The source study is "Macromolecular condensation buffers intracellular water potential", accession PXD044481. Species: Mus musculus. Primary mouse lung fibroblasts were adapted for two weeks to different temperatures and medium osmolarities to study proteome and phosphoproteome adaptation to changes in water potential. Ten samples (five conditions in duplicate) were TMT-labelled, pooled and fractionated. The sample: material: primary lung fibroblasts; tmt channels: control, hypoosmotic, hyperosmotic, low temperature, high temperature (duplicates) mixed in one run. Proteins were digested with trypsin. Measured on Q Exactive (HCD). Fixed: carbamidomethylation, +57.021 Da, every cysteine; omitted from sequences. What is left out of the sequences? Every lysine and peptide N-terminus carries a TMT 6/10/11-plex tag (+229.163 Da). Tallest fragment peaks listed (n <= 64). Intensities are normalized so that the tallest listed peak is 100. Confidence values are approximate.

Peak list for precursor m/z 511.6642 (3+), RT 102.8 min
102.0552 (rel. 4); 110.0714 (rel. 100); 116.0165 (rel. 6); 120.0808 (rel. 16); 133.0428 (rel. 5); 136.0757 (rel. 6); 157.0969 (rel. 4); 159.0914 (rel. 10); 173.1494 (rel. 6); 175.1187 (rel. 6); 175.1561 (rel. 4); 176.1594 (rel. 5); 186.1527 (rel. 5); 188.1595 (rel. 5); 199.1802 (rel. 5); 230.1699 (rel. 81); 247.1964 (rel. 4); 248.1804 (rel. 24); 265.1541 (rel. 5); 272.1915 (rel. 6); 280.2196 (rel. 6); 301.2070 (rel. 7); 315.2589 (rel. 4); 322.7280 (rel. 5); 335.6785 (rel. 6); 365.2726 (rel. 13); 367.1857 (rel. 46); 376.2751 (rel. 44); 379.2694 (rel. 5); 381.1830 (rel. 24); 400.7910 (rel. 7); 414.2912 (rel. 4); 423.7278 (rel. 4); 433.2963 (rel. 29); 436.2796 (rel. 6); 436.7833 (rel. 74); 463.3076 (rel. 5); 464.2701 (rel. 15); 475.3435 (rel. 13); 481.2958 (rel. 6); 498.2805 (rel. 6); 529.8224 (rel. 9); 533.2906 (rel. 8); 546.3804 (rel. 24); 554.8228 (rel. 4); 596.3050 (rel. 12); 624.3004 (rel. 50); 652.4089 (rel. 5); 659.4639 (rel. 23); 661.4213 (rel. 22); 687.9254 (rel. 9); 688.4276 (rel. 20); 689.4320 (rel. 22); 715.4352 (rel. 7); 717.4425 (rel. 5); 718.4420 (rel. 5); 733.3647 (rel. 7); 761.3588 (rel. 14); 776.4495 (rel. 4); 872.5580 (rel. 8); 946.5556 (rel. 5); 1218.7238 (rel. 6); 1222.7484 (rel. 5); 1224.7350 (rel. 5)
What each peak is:
- imm W, 159.0914
- cleaved tag, 230.1699
- b2^2+, 322.7280
- y1, 376.2751
- b3^2+, 379.2694
- b4^2+, 436.7833
- y2, 475.3435
- b5^2+, 529.8224
- y3, 661.4213
- y4, 776.4495
- b4, 872.5580
- y6, 946.5556
Matches: {"KGLDWVK": 0.99}
Mods: only the fixed ones; Elemental formula: C64[13C]12H124N13[15N]3O16; Precursor error: +0.8 ppm; Share of listed intensity explained: 31%; Bonds covered: 6 of 6; From protein: DNA repair nuclease/redox regulator APEX1 (Apex1, P28352); Residues: 78-84; Protein's organism: Mus musculus; Residues whose order the peaks leave open: none
Likely co-fragmented peptide: AYCHILLGK [z=3] - y2 433.2963, b2 464.2701, y3 546.3804, b3 624.3004, y4 659.4639, b4 761.3588